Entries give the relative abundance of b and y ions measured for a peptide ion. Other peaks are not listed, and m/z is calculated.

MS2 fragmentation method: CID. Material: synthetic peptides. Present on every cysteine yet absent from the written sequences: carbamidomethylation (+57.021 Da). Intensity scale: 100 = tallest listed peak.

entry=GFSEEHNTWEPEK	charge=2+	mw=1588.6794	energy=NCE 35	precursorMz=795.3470
       mz Rel. Int.       Ion
  276.155         3        y2
  292.129         2        b3
  373.208        74        y3
  395.193         1     y6^2+
  421.172         1        b4
  502.251        14        y4
  520.743         6     y8^2+
  550.214         2        b5
  585.265         3     y9^2+
  609.247         1    b10^2+
  649.786         8    y10^2+
  657.773         1    b11^2+
  687.273        21        b6
  688.330        19        y5
  693.302        52    y11^2+
  722.294         2    b12^2+
  766.836         3    y12^2+
  789.378        10        y6
  801.316         2        b7
  902.364        13        b8
  903.421        37        y7
 1040.480        37        y8
 1088.443        22        b9
 1169.522        13        y9
 1217.486       100       b10
 1298.565         5       y10
 1314.539         1       b11
 1385.597         3       y11
 1443.581         9       b12

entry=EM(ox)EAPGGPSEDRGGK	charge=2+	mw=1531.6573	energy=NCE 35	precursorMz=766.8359
       mz Rel. Int.       Ion
  261.156         2        y3
  277.085         3        b2
  406.128         4        b3
  417.257        20        y4
  451.720         1     y9^2+
  477.165         6        b4
  528.757        22    y11^2+
  532.284         7        y5
  564.276        17    y12^2+
  574.218         1        b5
  628.797         3    y13^2+
  631.239         2        b6
  661.326         3        y6
  665.272         1    b13^2+
  688.261         3        b7
  693.783         2    b14^2+
  702.315        17    y14^2+
  748.358        18        y7
  785.313         1        b8
  845.411        10        y8
  872.345         1        b9
  902.433        10        y9
  959.454         8       y10
 1001.388         3       b10
 1056.507       100       y11
 1116.415         6       b11
 1127.544        16       y12
 1256.587         3       y13
 1272.516         2       b12
 1329.538         1       b13
 1386.559         1       b14
 1403.622         1       y14

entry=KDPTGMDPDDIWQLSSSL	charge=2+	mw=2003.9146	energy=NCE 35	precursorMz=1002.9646
       mz Rel. Int.       Ion
  306.166         1        y3
  341.182         1        b3
  393.198         7        y4
  442.230         6        b4
  479.203         1     b9^2+
  499.251         3        b5
  506.282        14        y5
  536.716         1    b10^2+
  593.258         1    b11^2+
  630.292        30        b6
  634.341        18        y6
  686.298         3    b12^2+
  745.319       100        b7
  750.327        12    b13^2+
  806.869        72    b14^2+
  820.420        48        y7
  842.371         9        b8
  850.385        73    b15^2+
  893.901        40    b16^2+
  933.504         6        y8
  937.417        77    b17^2+
  957.398        16        b9
 1048.531         2        y9
 1072.425        20       b10
 1163.558         1       y10
 1185.509        65       b11
 1260.611        66       y11
 1371.589        51       b12
 1375.638        17       y12
 1499.647        37       b13
 1506.678         2       y13
 1563.700         7       y14
 1612.731        37       b14
 1664.747         1       y15
 1699.763         4       b15
 1761.800        10       y16
 1786.795         1       b16
 1876.827         1       y17

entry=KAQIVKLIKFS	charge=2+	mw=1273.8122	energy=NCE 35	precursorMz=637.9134
       mz Rel. Int.       Ion
  200.139         4        b2
  253.118         5        y2
  304.194         1     y5^2+
  328.198         2        b3
  368.242         1     y6^2+
  381.213        15        y3
  391.268         1     b7^2+
  441.282         7        b4
  447.810         5     b8^2+
  474.318         1     y8^2+
  494.297         6        y4
  511.858        79     b9^2+
  538.347         5     y9^2+
  540.350        12        b5
  573.866        26    y10^2+
  585.392       100    b10^2+
  607.381         9        y5
  668.445         8        b6
  735.476        11        y6
  781.529         9        b7
  834.545        11        y7
  894.614        43        b8
  947.629         6        y8
 1022.708         8        b9
 1075.687        11        y9
 1146.724        18       y10
 1169.777         1       b10

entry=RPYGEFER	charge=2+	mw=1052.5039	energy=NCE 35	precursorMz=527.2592
       mz Rel. Int.       Ion
  175.119        36        y1
  254.161        20        b2
  290.640         1     y4^2+
  302.148         1     b5^2+
  304.162         2        y2
  319.151         1     y5^2+
  375.682         2     b6^2+
  400.682         2     y6^2+
  417.224         6        b3
  449.209        17     y7^2+
  451.230        47        y3
  474.246        13        b4
  580.273         2        y4
  603.289        56        b5
  637.294        17        y5
  750.357        21        b6
  800.357        38        y6
  879.400        82        b7
  897.410       100        y7

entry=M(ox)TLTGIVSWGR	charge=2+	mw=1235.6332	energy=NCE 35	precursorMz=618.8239
       mz Rel. Int.       Ion
  175.119         1        y1
  232.140        14        y2
  249.090        30        b2
  359.206         1     y6^2+
  362.174        23        b3
  418.220        25        y3
  438.240         1     y8^2+
  463.222        24        b4
  494.782         3     y9^2+
  505.252        77        y4
  520.244         5        b5
  545.306         1    y10^2+
  604.320        74        y5
  633.328        12        b6
  717.404        15        y6
  732.396        25        b7
  774.426        68        y7
  819.428        10        b8
  875.473       100        y8
  988.557        38        y9
 1005.507         7        b9
 1062.529         3       b10
 1089.605         3       y10

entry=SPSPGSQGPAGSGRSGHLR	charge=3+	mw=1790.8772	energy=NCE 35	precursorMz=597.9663
       mz Rel. Int.       Ion
  175.119         1        y1
  185.092         4        b2
  213.135         1     y3^2+
  241.645         1     y4^2+
  272.124         5        b3
  285.161         1     y5^2+
  288.203         1        y2
  369.177         1        b4
  391.723         1     y7^2+
  425.262         1        y3
  426.198         2        b5
  435.239         1     y8^2+
  463.749         2     y9^2+
  482.283         2        y4
  499.268         1    y10^2+
  513.230         2        b6
  547.794        10    y11^2+
  569.315        14        y5
  576.305        20    y12^2+
  612.292         1    b14^2+
  640.334         7    y13^2+
  641.289         3        b7
  683.850        18    y14^2+
  684.319        18    b16^2+
  698.310         1        b8
  712.361         7    y15^2+
  725.417         1        y6
  760.887       100    y16^2+
  804.404        47    y17^2+
  809.390         4    b18^2+
  852.930         1    y18^2+
  866.400         1       b10
  869.470         1        y8
  923.422         1       b11
  926.492         1        y9
  997.529         1       y10
 1067.475         1       b13
 1094.581         1       y11

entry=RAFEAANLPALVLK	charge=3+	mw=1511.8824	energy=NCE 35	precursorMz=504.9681
       mz Rel. Int.       Ion
  147.113         1        y1
  180.136         1     y3^2+
  188.111         1     b3^2+
  228.146         4        b2
  236.678         1     y4^2+
  252.632         1     b4^2+
  260.197         8        y2
  272.197         1     y5^2+
  288.150         2     b5^2+
  320.723        26     y6^2+
  323.669         9     b6^2+
  359.265         2        y3
  375.214         2        b3
  377.265         6     y7^2+
  380.690        11     b7^2+
  434.287         9     y8^2+
  437.233        69     b8^2+
  469.805         2     y9^2+
  472.349         2        y4
  485.759         3     b9^2+
  504.257         1        b4
  505.324         1    y10^2+
  521.277         1    b10^2+
  543.386         4        y5
  569.845         2    y11^2+
  575.294        11        b5
  577.819         3    b11^2+
  627.354        10    b12^2+
  640.439       100        y6
  646.331         9        b6
  683.896         2    b13^2+
  753.523         6        y7
  760.374        35        b7
  867.566         6        y8
  873.458         8        b8
  938.603         1        y9
  970.510         1        b9
 1009.640         1       y10
 1041.548         1       b10
 1138.683         1       y11
 1154.632         1       b11

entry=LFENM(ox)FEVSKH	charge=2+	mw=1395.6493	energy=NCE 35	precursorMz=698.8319
       mz Rel. Int.       Ion
  261.160        21        b2
  284.172         6        y2
  300.161         1     y5^2+
  371.204        39        y3
  373.695         2     y6^2+
  390.202         8        b3
  447.213         7     y7^2+
  470.272        28        y4
  504.234        56     y8^2+
  504.245        56        b4
  568.756       100     y9^2+
  599.315        24        y5
  621.297         2    b10^2+
  642.290        91    y10^2+
  651.281        11        b5
  746.383        49        y6
  798.349        11        b6
  893.419        19        y7
  927.392        20        b7
 1007.461        64        y8
 1026.460        42        b8
 1113.492        21        b9
 1136.504        59        y9
 1241.587        53       b10
 1283.573         2       y10

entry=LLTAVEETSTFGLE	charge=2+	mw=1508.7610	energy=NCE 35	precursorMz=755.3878
       mz Rel. Int.       Ion
  227.175         3        b2
  261.145         7        y2
  318.166        23        y3
  328.223         5        b3
  399.260         5        b4
  465.234        36        y4
  498.329        61        b5
  566.282        21        y5
  627.371        59        b6
  653.314        53        y6
  857.461        54        b8
  883.404        68        y8
  944.494        15        b9
 1012.447       100        y9
 1045.541        22       b10
 1111.515        11       y10
 1182.552         7       y11
 1192.610        46       b11
 1249.631        67       b12
 1283.600         2       y12
 1362.715        62       b13
 1396.684         1       y13

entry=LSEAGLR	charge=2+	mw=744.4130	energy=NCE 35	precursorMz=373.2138
       mz Rel. Int.       Ion
  175.119         5        y1
  201.123        45        b2
  273.156         2     y5^2+
  288.203         4        y2
  316.672         2     y6^2+
  330.166         7        b3
  345.224        25        y3
  401.203        10        b4
  416.262        32        y4
  458.225         1        b5
  545.304       100        y5
  571.309         1        b6
  632.336        34        y6

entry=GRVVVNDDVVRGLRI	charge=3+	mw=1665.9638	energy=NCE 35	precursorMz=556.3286
       mz Rel. Int.       Ion
  157.103         1     b3^2+
  201.147         1     y3^2+
  214.130         4        b2
  256.171         1     b5^2+
  288.203         1        y2
  307.708         1     y5^2+
  313.193         2     b6^2+
  313.198         2        b3
  357.243         2     y6^2+
  370.706         1     b7^2+
  401.287         1        y3
  406.777       100     y7^2+
  412.267         5        b4
  428.220         3     b8^2+
  458.309        10        y4
  464.290        68     y8^2+
  477.754         2     b9^2+
  511.335         6        b5
  521.804         3     y9^2+
  527.288         2    b10^2+
  578.825         7    y10^2+
  605.339         8    b11^2+
  614.410         1        y5
  625.378         4        b6
  628.359         8    y11^2+
  633.849         3    b12^2+
  677.894        23    y12^2+
  690.391         5    b13^2+
  713.478         1        y6
  727.428        39    y13^2+
  740.405        54        b7
  768.442         5    b14^2+
  805.478         1    y14^2+
  812.547         1        y7
  855.432        58        b8
  927.573         2        y8
  954.500         4        b9
 1053.569         1       b10
 1156.643         1       y10
 1255.712         1       y11

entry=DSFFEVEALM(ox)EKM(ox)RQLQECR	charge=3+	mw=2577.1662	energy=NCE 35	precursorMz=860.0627
       mz Rel. Int.       Ion
  335.150        18        y2
  350.135         8        b3
  353.171         1     y5^2+
  417.200         1     y6^2+
  464.192         2        y3
  495.251         3     y7^2+
  497.203         8        b4
  568.769         7     y8^2+
  592.251         8        y4
  626.246        13        b5
  632.816        14     y9^2+
  697.337        13    y10^2+
  705.335         6        y5
  721.829         3    b12^2+
  725.314         7        b6
  795.347        20    b13^2+
  827.397        44    y12^2+
  833.393        68        y6
  873.397         2    b14^2+
  925.394         8        b8
  927.437        91    y14^2+
  937.427         9    b15^2+
  976.971        96    y15^2+
  989.495         3        y7
 1038.478         7        b9
 1041.492       100    y16^2+
 1057.998         4    b17^2+
 1115.027        98    y17^2+
 1122.519        18    b18^2+
 1136.530         1        y8
 1185.513         2       b10
 1188.561        12    y18^2+
 1202.535         3    b19^2+
 1264.625         1        y9
 1314.556         2       b11
 1442.651         1       b12
 1589.686         1       b13
 1873.846         1       b15